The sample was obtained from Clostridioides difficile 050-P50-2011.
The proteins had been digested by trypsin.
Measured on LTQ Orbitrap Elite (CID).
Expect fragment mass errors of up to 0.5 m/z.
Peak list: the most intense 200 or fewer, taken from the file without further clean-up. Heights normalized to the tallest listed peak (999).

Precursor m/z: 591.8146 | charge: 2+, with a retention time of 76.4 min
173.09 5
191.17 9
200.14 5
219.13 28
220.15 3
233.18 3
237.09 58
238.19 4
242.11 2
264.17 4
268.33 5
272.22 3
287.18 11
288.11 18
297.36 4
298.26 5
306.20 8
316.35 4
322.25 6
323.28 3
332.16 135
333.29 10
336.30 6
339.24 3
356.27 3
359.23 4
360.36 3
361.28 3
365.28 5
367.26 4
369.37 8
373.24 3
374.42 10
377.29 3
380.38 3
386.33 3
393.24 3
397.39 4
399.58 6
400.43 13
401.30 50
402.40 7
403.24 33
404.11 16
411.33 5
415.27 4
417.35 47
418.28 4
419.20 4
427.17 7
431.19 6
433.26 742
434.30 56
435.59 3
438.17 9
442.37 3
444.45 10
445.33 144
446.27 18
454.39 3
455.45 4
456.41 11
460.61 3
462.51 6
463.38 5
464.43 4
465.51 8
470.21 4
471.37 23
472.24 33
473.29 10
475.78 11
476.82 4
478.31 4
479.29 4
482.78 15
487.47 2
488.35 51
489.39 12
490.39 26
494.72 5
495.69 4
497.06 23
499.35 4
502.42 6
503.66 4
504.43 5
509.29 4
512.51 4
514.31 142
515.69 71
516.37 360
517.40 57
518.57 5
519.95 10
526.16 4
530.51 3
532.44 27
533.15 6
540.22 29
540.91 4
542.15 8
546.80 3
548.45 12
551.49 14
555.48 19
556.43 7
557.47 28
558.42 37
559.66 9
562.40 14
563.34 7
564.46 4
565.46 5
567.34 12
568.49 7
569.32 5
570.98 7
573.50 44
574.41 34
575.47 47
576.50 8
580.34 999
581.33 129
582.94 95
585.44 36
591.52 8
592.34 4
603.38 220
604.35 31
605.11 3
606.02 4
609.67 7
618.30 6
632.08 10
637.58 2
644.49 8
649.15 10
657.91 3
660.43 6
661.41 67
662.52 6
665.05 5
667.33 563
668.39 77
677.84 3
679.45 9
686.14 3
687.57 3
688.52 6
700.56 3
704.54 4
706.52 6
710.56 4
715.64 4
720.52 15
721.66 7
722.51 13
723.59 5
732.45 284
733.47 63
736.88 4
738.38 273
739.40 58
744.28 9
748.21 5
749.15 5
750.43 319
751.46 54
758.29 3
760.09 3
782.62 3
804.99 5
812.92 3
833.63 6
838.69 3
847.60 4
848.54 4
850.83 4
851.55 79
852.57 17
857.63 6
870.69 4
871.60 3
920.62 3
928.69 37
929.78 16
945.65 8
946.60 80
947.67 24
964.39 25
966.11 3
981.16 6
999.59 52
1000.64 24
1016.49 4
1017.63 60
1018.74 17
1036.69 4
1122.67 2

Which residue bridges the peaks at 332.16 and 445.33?
Gap of 113.17 observed, consistent with residue mass 113.08 for leucine or isoleucine (L/I).

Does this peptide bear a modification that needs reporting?
Yes, as follows: oxidation on M11.

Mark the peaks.
y2 +AM[+15.9949] 237.09
y4 +PV 433.26
y5 +F 580.34
y6 +S 667.33
y7 +A 738.38
y8 +L 851.55
b3 +AFL 332.16
b4 +L 445.33
b5 +A 516.37
b6 +S 603.38
b7 +F 750.43
b9 +PV 946.60
b10 +A 1017.63
b6-H2O 585.44
b7-H2O 732.45
b9-H2O 928.69
b10-H2O 999.59
a4 417.35
a5 488.35
a6 575.47
p-H2O 2+ 582.94
y4 iso1 434.30
b4 iso1 446.27
b5 iso1 517.40
y5 iso1 581.33
b6 iso1 604.35
y6 iso1 668.39
y7 iso1 739.40
b7 iso1 751.46
y8 iso1 852.57
b9-H2O iso1 929.78
b9 iso1 947.67
b10-H2O iso1 1000.64
b10 iso1 1018.74

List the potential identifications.
AFLLASFPVAM[+15.9949]
Match confidence: almost certain, 99%

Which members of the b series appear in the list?
b3, b4, b5, b6, b7, b9 and b10.